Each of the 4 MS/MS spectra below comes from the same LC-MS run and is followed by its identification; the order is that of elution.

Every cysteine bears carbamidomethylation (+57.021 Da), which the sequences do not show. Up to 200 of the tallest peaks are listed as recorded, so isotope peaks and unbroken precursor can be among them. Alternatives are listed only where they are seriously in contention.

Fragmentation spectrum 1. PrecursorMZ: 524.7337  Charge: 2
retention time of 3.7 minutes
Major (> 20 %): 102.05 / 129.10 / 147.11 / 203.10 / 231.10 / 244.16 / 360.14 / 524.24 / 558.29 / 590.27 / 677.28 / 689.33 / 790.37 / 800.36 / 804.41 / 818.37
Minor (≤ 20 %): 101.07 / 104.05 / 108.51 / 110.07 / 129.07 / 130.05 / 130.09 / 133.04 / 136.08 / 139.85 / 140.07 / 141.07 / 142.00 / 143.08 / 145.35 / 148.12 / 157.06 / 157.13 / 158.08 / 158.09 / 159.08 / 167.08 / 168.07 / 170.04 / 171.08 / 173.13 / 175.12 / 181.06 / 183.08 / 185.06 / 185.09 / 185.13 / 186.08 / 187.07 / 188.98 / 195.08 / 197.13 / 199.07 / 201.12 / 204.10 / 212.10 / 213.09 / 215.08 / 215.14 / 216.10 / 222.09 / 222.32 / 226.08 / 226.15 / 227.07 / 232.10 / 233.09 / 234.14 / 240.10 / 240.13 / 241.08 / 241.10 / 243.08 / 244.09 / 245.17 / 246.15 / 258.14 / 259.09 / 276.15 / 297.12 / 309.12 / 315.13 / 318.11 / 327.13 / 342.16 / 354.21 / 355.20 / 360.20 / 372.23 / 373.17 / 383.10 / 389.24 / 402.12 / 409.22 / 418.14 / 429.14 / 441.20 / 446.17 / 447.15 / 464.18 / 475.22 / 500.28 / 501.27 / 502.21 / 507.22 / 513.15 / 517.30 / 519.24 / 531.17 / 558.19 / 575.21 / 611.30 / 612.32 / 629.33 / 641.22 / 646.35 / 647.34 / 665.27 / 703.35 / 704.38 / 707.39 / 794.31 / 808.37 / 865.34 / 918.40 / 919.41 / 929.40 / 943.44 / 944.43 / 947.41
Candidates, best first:
- TEEMGEQPK (confidence 0.99)
Explained peaks: 101.07 Q immonium, 102.05 E immonium, 104.05 M immonium, 129.10 y_1-H2O, 130.09 y_1-NH3, 147.11 y_1, 148.12 y_1 isotope, 159.08 int GE-CO, 187.07 int GE, 203.10 a_2, 204.10 a_2 isotope, 213.09 b_2-H2O, 226.15 y_2-H2O, 231.10 b_2, 232.10 b_2 isotope, 241.08 int EE-H2O, 244.16 y_2, 245.17 y_2 isotope, 259.09 int EE, 297.12 int GEQ-H2O, 315.13 int GEQ, 318.11 int EMG, 354.21 y_3-H2O, 355.20 y_3-NH3, 360.14 b_3, 372.23 y_3, 446.17 int MGEQ, 447.15 int EEMG, 558.29 y_5, 689.33 y_6, 800.36 y_7-H2O, 818.37 y_7, 929.40 y_8-H2O, 947.41 y_8

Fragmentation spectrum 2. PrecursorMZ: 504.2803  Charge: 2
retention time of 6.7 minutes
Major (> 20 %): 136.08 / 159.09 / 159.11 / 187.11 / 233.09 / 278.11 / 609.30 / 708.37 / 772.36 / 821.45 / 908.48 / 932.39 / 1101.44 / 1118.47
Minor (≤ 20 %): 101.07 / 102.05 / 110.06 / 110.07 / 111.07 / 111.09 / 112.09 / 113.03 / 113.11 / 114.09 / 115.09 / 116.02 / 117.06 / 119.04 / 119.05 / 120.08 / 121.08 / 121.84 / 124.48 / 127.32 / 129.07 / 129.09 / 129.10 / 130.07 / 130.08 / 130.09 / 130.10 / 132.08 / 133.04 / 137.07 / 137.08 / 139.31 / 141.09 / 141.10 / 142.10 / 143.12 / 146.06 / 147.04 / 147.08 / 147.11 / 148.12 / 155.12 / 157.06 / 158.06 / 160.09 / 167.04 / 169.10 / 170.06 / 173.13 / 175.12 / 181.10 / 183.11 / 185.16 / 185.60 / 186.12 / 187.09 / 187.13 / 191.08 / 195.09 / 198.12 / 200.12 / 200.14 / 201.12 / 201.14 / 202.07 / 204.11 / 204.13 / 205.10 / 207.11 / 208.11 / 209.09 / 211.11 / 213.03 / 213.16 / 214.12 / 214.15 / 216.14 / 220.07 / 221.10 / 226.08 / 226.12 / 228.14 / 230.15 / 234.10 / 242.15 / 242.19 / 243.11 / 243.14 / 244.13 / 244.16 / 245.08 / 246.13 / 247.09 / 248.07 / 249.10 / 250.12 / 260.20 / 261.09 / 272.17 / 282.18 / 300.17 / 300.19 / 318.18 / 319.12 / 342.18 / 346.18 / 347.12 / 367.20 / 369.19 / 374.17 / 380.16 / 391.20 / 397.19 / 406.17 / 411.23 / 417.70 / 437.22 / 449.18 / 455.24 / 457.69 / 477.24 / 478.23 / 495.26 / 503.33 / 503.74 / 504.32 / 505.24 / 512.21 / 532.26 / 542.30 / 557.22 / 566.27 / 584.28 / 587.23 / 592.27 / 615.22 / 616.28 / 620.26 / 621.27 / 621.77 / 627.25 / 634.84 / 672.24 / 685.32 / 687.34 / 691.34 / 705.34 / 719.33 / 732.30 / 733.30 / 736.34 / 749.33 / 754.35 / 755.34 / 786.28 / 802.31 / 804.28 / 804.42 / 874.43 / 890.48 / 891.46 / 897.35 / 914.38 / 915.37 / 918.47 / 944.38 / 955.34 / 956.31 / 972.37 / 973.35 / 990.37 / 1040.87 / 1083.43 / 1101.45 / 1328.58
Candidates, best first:
- VSIVNQYGK (confidence 0.99)
Explained peaks: 101.07 Q immonium, 129.10 y_1-H2O, 130.09 y_1-NH3, 136.08 Y immonium, 137.08 Y immonium isotope, 147.11 y_1, 148.12 y_1 isotope, 159.11 a_2, 169.10 b_2-H2O, 173.13 int SI-CO, 183.11 int SI-H2O, 185.16 int IV-CO, 186.12 y_2-H2O, 187.11 b_2, 201.12 int SI, 204.13 y_2, 213.16 int IV, 214.12 int VN, 243.11 int NQ, 282.18 b_3-H2O, 300.19 b_3, 342.18 int VNQ, 346.18 y_6-NH3(2+), 367.20 y_3, 411.23 y_7(2+), 477.24 y_4-H2O, 478.23 y_4-NH3, 495.26 y_4, 505.24 int VNQY, 592.27 y_5-NH3, 609.30 y_5, 691.34 y_6-NH3, 708.37 y_6, 804.42 b_7, 821.45 y_7, 891.46 y_8-NH3, 908.48 y_8

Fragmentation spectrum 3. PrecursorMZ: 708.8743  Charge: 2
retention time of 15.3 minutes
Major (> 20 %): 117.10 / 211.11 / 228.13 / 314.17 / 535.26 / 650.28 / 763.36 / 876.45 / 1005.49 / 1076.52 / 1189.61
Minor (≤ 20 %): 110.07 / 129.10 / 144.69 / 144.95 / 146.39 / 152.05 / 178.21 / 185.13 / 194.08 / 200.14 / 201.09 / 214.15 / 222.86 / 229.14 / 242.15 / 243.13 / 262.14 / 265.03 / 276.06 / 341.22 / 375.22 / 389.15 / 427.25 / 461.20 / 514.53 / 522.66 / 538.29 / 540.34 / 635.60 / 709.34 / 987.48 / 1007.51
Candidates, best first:
- VQLAELIDCLDK (confidence 0.99)
Explained peaks: 129.10 y_1-H2O, 185.13 int LA, 200.14 a_2, 201.09 int AE, 211.11 b_2-NH3, 214.15 int QL-CO, 228.13 b_2, 229.14 b_2 isotope, 242.15 int QL, 243.13 int EL, 262.14 y_2, 276.06 int DC, 314.17 int LAE, 341.22 b_3, 375.22 y_3, 389.15 int IDC, 427.25 int LAEL, 535.26 y_4, 650.28 y_5, 763.36 y_6, 876.45 y_7, 987.48 y_8-H2O, 1005.49 y_8, 1076.52 y_9, 1189.61 y_10

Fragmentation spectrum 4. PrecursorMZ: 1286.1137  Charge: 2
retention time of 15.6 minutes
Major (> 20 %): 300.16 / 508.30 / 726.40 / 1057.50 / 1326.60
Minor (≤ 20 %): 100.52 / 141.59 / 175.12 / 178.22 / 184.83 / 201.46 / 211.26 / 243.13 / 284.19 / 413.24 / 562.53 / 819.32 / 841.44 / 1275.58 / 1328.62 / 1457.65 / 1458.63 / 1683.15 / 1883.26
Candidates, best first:
- LEGLLCDVTLMPGDTDDAFPVHR (confidence 0.90)
Explained peaks: 175.12 y_1, 243.13 b_2, 284.19 int GLL, 300.16 b_3, 413.24 b_4, 508.30 y_4, 726.40 y_6, 841.44 y_7, 1057.50 y_9, 1326.60 y_12, 1457.65 y_13

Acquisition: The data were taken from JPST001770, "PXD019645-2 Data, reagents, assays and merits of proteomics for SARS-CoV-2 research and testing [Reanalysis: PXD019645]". Proteolysis was carried out with trypsin. Acquisition instrument: Orbitrap Fusion Lumos.